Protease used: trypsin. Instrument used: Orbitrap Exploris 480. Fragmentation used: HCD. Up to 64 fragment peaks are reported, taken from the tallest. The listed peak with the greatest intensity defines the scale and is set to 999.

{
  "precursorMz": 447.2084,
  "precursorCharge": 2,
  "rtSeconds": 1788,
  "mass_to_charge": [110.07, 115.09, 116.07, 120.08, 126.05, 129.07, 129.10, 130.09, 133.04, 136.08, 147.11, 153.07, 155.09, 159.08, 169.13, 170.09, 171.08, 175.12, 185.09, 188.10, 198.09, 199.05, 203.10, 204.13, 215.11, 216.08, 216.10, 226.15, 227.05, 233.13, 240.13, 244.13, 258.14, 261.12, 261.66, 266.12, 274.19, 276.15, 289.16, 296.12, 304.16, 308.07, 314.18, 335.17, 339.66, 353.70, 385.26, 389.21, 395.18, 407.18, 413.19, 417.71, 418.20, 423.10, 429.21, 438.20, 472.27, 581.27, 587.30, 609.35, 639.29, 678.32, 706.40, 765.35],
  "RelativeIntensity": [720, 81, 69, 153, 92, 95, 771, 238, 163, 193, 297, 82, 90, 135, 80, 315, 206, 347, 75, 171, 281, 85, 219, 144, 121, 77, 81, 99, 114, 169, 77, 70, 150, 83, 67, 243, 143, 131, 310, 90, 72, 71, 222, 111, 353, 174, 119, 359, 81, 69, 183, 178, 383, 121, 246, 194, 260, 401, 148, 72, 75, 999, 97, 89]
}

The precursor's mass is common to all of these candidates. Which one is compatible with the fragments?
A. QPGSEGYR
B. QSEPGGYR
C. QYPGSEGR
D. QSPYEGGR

D - QSPYEGGR. Match counts for b and y ions: 2 for A, 5 for B, 2 for C and 8 for D.

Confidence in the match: very strong
Assignments: 136.08 imm Y | 175.12 y1 | 188.10 a2 | 198.09 b2-H2O | 215.11 y2-NH3 | 216.10 b2 | 289.16 y3 | 296.12 b3-NH3 | 339.66 y6^2 | 418.20 y4 | 438.20 p-H2O^2 | 581.27 y5 | 678.32 y6 | 765.35 y7